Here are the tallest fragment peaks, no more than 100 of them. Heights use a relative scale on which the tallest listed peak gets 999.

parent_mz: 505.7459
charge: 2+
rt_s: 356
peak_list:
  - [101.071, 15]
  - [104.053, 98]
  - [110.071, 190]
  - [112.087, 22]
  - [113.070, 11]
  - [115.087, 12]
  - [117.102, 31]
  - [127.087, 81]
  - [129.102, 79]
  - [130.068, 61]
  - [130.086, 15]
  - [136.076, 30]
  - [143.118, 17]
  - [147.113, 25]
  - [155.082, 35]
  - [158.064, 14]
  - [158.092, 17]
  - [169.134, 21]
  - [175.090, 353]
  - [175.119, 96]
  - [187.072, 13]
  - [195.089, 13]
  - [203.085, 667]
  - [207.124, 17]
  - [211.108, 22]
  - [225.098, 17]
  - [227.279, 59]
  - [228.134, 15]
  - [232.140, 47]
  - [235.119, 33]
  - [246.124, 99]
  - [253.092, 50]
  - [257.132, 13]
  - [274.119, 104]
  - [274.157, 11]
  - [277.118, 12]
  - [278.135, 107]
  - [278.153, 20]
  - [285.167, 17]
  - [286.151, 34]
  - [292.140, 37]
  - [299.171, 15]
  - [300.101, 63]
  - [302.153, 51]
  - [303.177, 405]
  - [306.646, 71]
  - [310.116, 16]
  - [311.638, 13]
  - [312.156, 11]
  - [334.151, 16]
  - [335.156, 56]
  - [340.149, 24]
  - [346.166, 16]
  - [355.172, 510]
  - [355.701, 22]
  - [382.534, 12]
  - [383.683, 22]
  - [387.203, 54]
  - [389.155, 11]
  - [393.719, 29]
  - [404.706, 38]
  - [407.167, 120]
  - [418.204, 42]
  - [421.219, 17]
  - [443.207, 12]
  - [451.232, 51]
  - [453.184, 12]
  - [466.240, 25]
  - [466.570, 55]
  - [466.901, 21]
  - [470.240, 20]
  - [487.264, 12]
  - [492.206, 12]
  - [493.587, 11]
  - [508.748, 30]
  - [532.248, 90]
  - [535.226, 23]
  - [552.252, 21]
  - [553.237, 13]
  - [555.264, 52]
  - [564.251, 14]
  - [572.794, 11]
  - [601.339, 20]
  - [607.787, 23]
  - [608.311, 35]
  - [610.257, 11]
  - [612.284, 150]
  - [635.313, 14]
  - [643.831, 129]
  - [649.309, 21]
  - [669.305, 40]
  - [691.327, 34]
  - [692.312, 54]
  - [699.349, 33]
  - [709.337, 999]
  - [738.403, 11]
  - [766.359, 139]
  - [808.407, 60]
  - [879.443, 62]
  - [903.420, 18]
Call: MAVPGHDQR 99%
PTMs: none
Elemental formula: C41H67N15O13S
Precursor error: +0.9 ppm
Explained intensity: 69%
Backbone bonds with an ion: 8 of 8
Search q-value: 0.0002
Neutral mass: 1009.477 Da
Peptide ends: one end was not made by the enzyme
Fragment ions: 175.119 [y1] | 303.177 [y2] | 418.204 [y3] | 555.264 [y4] | 278.135 [y4++] | 612.284 [y5] | 306.646 [y5++] | 709.337 [y6] | 355.172 [y6++] | 808.407 [y7] | 404.706 [y7++] | 879.443 [y8] | 203.085 [b2] | 302.153 [b3] | 158.092 [y1-NH3] | 285.167 [y2-H2O] | 286.151 [y2-NH3] | 691.327 [y6-H2O] | 692.312 [y6-NH3] | 346.166 [y6-H2O++] | 175.090 [a2] | 274.157 [a3] | 127.087 [PG-CO internal] | 155.082 [PG internal] | 195.089 [GH internal] | 225.098 [HD-CO internal] | 253.092 [HD internal] | 292.140 [PGH internal] | 310.116 [GHD internal] | 407.167 [PGHD internal] | 535.226 [PGHDQ internal] | 101.071 [imm Q] | 104.053 [imm M] | 110.071 [imm H] | 112.087 [imm R-NH3]

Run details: The proteins had been digested by trypsin. Method used for fragmentation: HCD.